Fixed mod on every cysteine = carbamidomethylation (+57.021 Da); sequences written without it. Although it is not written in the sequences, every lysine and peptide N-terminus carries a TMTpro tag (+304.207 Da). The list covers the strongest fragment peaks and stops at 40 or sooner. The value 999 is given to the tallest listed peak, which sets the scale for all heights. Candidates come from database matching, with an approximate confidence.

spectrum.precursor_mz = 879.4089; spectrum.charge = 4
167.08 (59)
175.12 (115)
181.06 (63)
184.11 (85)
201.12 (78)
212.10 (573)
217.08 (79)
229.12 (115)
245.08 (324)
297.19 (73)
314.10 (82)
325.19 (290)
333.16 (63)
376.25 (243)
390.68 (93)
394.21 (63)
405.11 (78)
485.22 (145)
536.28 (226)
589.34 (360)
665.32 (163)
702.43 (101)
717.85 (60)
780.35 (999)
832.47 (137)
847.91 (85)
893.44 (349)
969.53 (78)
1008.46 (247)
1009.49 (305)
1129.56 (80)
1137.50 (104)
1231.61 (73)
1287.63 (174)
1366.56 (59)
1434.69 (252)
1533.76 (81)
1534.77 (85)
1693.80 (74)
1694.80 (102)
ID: ACEDIDECSLPNICVFGTCHNLP[+15.9949]GLFR (outside chance) or ACEDIDECSLPNICVFGTCH[+15.9949]NLPGLFR (outside chance)
The doubt is over which residue is modified.
Observed mass: 3513.606 Da
Explained peaks, assuming the first: 175.12 y1, 184.11 int PN-CO, 201.12 int SL, 212.10 int PN, 217.08 int ED-CO, 229.12 int DI, 245.08 int ED, 325.19 int LPN, 376.25 b1, 405.11 int CED, 485.22 int PNIC, 536.28 b2, 665.32 b3, 717.85 y12++, 780.35 b4, 832.47 y7, 893.44 b5, 969.53 y8, 1008.46 b6, 1009.49 y17++, 1129.56 y9, 1137.50 b7, 1287.63 y11, 1366.56 b9-H2O, 1434.69 y12, 1533.76 y13, 1534.77 y13 isotope, 1693.80 y14, 1694.80 y14 isotope

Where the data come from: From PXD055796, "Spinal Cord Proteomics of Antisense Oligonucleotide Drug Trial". Species of origin: Homo sapiens. Conditions of this sample: run type: fraction series; material: spinal cord tissue; extract: high-pH reversed-phase peptide fraction; fraction: 86. Digest: trypsin. The fragmentation method was HCD, and the measurements were made on Orbitrap Astral.